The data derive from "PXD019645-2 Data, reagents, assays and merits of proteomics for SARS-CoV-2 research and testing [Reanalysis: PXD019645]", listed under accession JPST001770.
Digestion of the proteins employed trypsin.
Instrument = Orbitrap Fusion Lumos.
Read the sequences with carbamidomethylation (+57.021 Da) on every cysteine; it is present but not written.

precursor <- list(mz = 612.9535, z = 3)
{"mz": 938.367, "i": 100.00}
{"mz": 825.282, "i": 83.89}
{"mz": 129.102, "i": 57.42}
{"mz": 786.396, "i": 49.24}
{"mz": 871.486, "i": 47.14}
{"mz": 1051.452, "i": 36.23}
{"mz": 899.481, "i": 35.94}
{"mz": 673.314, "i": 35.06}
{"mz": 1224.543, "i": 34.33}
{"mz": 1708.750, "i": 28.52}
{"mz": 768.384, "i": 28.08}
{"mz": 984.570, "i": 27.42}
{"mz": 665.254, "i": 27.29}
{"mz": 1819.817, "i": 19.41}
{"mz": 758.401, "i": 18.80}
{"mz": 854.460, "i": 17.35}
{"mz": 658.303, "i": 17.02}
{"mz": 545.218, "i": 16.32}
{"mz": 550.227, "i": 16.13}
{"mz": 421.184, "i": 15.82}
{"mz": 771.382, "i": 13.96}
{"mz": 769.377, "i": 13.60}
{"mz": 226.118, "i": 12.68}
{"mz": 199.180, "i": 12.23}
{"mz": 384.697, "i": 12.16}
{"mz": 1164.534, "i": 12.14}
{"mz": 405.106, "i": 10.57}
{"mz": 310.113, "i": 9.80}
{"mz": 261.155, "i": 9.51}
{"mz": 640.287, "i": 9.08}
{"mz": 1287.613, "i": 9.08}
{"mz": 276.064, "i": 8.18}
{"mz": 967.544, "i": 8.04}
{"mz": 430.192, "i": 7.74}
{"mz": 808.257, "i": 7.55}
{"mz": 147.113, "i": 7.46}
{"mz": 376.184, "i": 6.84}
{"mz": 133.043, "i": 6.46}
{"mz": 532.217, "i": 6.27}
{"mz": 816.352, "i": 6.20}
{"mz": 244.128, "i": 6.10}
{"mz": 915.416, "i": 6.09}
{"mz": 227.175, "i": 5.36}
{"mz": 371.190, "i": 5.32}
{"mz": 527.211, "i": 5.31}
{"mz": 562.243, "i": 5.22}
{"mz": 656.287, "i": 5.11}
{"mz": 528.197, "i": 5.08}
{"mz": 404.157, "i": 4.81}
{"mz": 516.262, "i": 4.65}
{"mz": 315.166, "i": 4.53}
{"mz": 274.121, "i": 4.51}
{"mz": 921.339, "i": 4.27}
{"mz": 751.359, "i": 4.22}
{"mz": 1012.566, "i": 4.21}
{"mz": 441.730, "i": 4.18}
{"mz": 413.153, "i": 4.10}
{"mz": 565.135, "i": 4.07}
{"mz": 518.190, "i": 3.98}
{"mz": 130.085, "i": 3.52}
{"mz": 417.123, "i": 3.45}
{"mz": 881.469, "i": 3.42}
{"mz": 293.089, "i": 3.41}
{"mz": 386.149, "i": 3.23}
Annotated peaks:
147.113 y1
261.155 y2
421.184 y3
550.227 y4
665.254 y5
825.282 y6
938.367 y7
1051.452 y8
1164.534 y9
1708.750 y14
315.166 b3
430.192 b4
545.218 b5
673.314 b6
786.396 b7
899.481 b8
1012.566 b9
1287.613 b11
129.102 y1-H2O
130.085 y1-NH3
244.128 y2-NH3
404.157 y3-NH3
532.217 y4-H2O
808.257 y6-NH3
921.339 y7-NH3
527.211 b5-H2O
528.197 b5-NH3
656.287 b6-NH3
768.384 b7-H2O
769.377 b7-NH3
384.697 b7-H2O++
881.469 b8-H2O
441.730 b8-NH3++
758.401 a7
871.486 a8
984.570 a9
199.180 internal LI-CO
227.175 internal LI
274.121 internal LC
276.064 internal CD
405.106 internal CDE
417.123 internal GEDD
518.190 internal LCDE
565.135 internal CDEC
133.043 C(cam) immonium
Top candidate: KGEDDKLILCDECNK
Probability correct: 99%
Alternative assignments: none
Modified residues: only the fixed ones
Intensity explained: 81%
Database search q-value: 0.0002
Neutral mass: 1835.839 Da